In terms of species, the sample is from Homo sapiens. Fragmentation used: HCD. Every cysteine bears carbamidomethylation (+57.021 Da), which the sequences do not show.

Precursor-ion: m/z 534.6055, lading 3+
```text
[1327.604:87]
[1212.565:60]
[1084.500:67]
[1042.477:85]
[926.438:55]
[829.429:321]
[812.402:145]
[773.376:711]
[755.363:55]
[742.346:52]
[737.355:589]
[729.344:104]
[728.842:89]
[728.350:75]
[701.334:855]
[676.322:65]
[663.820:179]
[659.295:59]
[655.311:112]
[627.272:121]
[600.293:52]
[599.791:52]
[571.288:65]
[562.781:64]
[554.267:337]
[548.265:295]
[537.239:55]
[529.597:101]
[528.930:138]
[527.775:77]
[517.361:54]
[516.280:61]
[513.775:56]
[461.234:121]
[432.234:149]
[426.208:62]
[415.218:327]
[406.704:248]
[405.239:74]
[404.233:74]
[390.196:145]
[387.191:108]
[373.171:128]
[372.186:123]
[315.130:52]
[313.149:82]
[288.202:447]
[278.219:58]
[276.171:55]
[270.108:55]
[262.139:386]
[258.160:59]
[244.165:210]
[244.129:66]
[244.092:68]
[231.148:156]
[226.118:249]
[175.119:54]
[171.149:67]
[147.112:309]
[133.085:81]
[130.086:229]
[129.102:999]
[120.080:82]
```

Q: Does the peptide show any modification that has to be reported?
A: No.

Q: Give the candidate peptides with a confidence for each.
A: KFQRPGDPQSAQDK - 99%

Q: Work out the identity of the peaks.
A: 147.112 is y1+, 262.139 is y2+, 390.196 is y3+, 461.234 is y4+, 548.265 is y5+, 676.322 is y6+, 773.376 is y7+, 387.191 is y7++, 1042.477 is y10+, 599.791 is y11++, 663.820 is y12++, 737.355 is y13++, 276.171 is b2+, 829.429 is b7+, 415.218 is b7++, 527.775 is b9++, 571.288 is b10++, 728.350 is b13++, 129.102 is y1-H2O+, 130.086 is y1-NH3+, 244.129 is y2-H2O+, 372.186 is y3-H2O+, 373.171 is y3-NH3+, 659.295 is y6-NH3+, 755.363 is y7-H2O+, 655.311 is y12-NH3++, 728.842 is y13-NH3++, 258.160 is b2-H2O+, 812.402 is b7-NH3+, 406.704 is b7-NH3++, 562.781 is b10-NH3++, 528.930 is prec-NH3+++, 226.118 is int PQ, 244.092 is int QD, 270.108 is int PGD, 313.149 is int PQS, 315.130 is int AQD, 426.208 is int RPGD, 432.234 is int FQR, 627.272 is int PQSAQD, 120.080 is imm(F), 600.293 is y11++ isotope, 729.344 is y13-NH3++ isotope